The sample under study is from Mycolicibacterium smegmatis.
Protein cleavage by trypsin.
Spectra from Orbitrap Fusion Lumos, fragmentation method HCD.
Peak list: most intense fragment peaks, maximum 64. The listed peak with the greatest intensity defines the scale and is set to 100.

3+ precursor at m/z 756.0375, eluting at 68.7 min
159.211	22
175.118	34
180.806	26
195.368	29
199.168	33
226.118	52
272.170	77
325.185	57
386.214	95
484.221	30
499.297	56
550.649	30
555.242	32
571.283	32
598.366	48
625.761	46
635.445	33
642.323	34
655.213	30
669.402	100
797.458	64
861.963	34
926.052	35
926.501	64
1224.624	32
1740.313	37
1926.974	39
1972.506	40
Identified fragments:
ion	m/z
y1	175.118
y2	272.170
internal LNP	325.185
y3	386.214
y4	499.297
y5	598.366
y6	669.402
y7	797.458
y8	926.501
Ranking: {"EAESAFGDASVYLEQAVLNPR": "probable"}
Modifications: none
Calculated monoisotopic mass: 2265.0913 Da
Mass error: -0.3 ppm
Cleavages seen: 8 of 20
Source protein: Pyruvate carboxylase (pca, I7G857)
Taxon: Mycolicibacterium smegmatis
Residues whose order the peaks leave open: E1-L13